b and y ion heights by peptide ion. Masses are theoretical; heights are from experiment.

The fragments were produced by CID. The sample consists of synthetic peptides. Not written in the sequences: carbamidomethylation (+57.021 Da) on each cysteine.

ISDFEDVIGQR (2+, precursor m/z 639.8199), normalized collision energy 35
201.123 5 b2+
303.178 11 y2+
316.150 9 b3+
344.193 1 y6++
360.199 100 y3+
463.219 11 b4+
473.283 81 y4+
482.248 1 y8++
539.762 7 y9++
572.352 20 y5+
583.278 7 y10++
592.261 21 b5+
687.378 47 y6+
707.288 15 b6+
806.357 47 b7+
816.421 43 y7+
919.441 52 b8+
963.489 18 y8+
976.462 9 b9+
1078.516 31 y9+
1104.521 12 b10+
1165.548 11 y10+

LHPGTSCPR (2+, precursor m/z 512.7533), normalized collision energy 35
175.119 1 y1+
203.116 1 b4++
251.150 47 b2+
260.121 1 y4++
272.172 1 y2+
297.156 1 b6++
339.155 1 y6++
348.203 1 b3+
377.171 1 b7++
387.682 6 y7++
405.224 1 b4+
425.697 1 b8++
432.202 1 y3+
456.211 3 y8++
506.272 1 b5+
519.234 1 y4+
593.304 1 b6+
620.282 1 y5+
677.304 1 y6+
753.335 1 b7+
774.356 100 y7+
850.388 1 b8+

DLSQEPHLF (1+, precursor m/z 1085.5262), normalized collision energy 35
316.150 1 b3+
416.229 3 y3+
444.209 1 b4+
513.282 39 y4+
573.251 3 b5+
642.325 3 y5+
670.304 1 b6+
770.383 3 y6+
807.363 28 b7+
857.415 11 y7+
920.447 100 b8+
970.499 21 y8+

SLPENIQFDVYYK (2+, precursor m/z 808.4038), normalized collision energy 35
298.176 1 b3+
310.176 1 y2+
427.219 1 b4+
473.239 2 y3+
538.277 1 y8++
541.262 1 b5+
572.308 1 y4+
595.298 1 y9++
654.346 1 b6+
687.335 1 y5+
708.346 100 y11++
764.888 1 y12++
782.404 1 b7+
834.403 2 y6+
929.473 1 b8+
962.462 5 y7+
1044.500 1 b9+
1075.546 1 y8+
1143.568 1 b10+
1189.589 1 y9+
1306.631 1 b11+
1318.631 1 y10+
1415.684 2 y11+
1469.695 1 b12+

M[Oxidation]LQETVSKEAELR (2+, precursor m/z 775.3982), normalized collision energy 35
261.127 7 b2+
288.203 49 y2+
373.214 2 y6++
389.185 13 b3+
417.246 8 y3+
466.264 4 y8++
467.239 2 b8++
488.283 34 y4+
516.788 6 y9++
518.228 13 b4+
567.279 2 b10++
581.309 5 y10++
617.325 41 y5+
619.276 13 b5+
645.338 42 y11++
688.342 8 b12++
701.880 26 y12++
718.344 18 b6+
745.420 64 y6+
805.376 3 b7+
832.452 100 y7+
931.521 46 y8+
933.471 11 b8+
1032.568 68 y9+
1062.514 15 b9+
1133.551 6 b10+
1161.611 54 y10+
1262.593 32 b11+
1289.670 24 y11+
1375.677 9 b12+
1402.754 6 y12+

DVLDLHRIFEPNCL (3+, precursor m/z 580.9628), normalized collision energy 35
215.103 4 b2+
292.133 6 y2+
328.187 1 b3+
347.182 1 b6++
406.175 1 y3+
425.233 1 b7++
443.214 2 b4+
481.775 5 b8++
503.228 11 y4+
524.766 9 y8++
555.309 6 b9++
556.298 5 b5+
593.295 1 y9++
619.830 29 b10++
632.271 2 y5+
649.837 2 y10++
668.356 5 b11++
693.357 4 b6+
707.351 3 y11++
725.378 38 b12++
763.893 24 y12++
779.339 2 y6+
805.393 100 b13++
813.427 3 y13++
849.458 1 b7+
892.423 3 y7+
962.542 1 b8+
1048.524 2 y8+
1109.610 1 b9+
1238.653 1 b10+

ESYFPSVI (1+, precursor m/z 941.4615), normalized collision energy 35
318.202 1 y3+
380.145 2 b3+
415.255 100 y4+
527.214 6 b4+
562.324 20 y5+
624.266 4 b5+
711.298 7 b6+
725.387 8 y6+
810.367 55 b7+
812.419 1 y7+